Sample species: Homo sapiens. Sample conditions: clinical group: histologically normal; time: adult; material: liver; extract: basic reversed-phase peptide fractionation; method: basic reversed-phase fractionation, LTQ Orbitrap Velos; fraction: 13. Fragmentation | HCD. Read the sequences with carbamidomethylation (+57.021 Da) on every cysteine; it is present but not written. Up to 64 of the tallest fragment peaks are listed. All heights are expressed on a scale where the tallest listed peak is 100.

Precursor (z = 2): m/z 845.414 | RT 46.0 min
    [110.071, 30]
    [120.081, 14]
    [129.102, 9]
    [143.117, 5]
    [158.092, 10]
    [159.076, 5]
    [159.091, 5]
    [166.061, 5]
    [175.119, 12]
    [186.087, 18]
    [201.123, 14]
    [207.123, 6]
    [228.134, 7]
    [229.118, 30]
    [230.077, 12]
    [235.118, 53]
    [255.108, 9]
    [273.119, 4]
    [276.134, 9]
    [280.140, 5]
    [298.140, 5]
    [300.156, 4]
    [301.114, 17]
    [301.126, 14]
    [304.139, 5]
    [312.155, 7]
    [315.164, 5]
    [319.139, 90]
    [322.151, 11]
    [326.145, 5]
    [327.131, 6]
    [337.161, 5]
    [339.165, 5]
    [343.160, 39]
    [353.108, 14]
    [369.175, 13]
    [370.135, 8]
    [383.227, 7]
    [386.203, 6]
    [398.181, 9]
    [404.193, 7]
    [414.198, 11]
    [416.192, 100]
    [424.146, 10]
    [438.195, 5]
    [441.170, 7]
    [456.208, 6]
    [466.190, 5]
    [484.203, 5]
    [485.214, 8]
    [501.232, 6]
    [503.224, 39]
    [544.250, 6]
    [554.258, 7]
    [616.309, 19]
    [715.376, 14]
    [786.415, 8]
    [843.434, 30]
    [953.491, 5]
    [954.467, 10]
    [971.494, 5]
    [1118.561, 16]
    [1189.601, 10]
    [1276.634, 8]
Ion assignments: y2 at 319.139, y3 at 416.192, y4 at 503.224, y5 at 616.309, y6 at 715.376, y7 at 786.415, y8 at 843.434, y9 at 971.494, y10 at 1118.561, y11 at 1189.601, y12 at 1276.634, b2 at 229.118, b3 at 343.160, b4 at 414.198, b5 at 501.232, y3-H2O at 398.181, y4-H2O at 485.214, y9-H2O at 953.491, y9-NH3 at 954.467, b5-NH3 at 484.203, b6-H2O at 554.258, a2 at 201.123, a3 at 315.164, a4 at 386.203, internal NA-CO at 158.092, internal AS at 159.076, internal NA at 186.087, internal PH-CO at 207.123, internal GAV at 228.134, internal DN at 230.077, internal PH at 235.118, internal NAS-H2O at 255.108, internal NAS at 273.119, internal FQ at 276.134, internal DNA at 301.114, internal SPH-H2O at 304.139, internal SPH at 322.151, internal AFQG at 404.193, immonium H at 110.071, immonium F at 120.081
Peptide matches:
* LDNASAFQGAVISPHY, 99%
Modified residues: none
Elemental formula: C76H112N20O24
Theoretical neutral mass: 1688.8158 Da
Matched intensity: 81%
Backbone bonds with an ion: 13 of 15
Source protein: Pyruvate carboxylase, mitochondrial (PC, P11498)
Residues: 407-422
Organism: Homo sapiens
Measured neutral mass: 1688.813 Da
Order taken from the database: L1-D2, H15-Y16